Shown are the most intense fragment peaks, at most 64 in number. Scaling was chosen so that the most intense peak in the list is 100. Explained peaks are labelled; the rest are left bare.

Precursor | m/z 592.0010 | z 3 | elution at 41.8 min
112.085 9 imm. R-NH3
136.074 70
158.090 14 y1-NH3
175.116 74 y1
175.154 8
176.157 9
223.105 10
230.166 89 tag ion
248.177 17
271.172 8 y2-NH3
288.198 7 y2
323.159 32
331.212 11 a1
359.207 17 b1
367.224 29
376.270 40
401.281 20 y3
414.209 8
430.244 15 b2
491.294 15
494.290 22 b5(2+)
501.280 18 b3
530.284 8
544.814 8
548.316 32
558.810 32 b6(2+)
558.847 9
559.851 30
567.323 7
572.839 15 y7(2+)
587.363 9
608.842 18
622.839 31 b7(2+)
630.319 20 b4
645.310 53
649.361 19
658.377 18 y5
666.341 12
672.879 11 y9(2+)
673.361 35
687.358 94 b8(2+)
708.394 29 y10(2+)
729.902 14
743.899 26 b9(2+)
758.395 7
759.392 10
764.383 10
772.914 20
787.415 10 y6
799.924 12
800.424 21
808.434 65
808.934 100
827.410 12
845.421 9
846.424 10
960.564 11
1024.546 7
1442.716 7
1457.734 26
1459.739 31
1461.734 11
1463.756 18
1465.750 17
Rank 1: [TMT6plex]-EAAEK[TMT6plex]EQELLR, 0.99
Modifications: a TMT 6/10/11-plex tag on the N-terminus and a TMT 6/10/11-plex tag on K5
Theoretical neutral mass: 1773.0038 Da
Matched intensity: 40%
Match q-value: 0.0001
Taxon: Mus musculus
Precursor neutral mass: 1772.981 Da

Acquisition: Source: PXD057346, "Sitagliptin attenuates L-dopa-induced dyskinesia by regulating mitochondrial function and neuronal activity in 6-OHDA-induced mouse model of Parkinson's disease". organism=Mus musculus. Conditions of this sample: run type: fraction series; material: striatum; mixed conditions: vehicle + L-dopa and sitagliptin + L-dopa; fraction: fraction 01. Enzyme: trypsin. Tandem mass spectra were obtained on Orbitrap Exploris 240 by means of HCD fragmentation.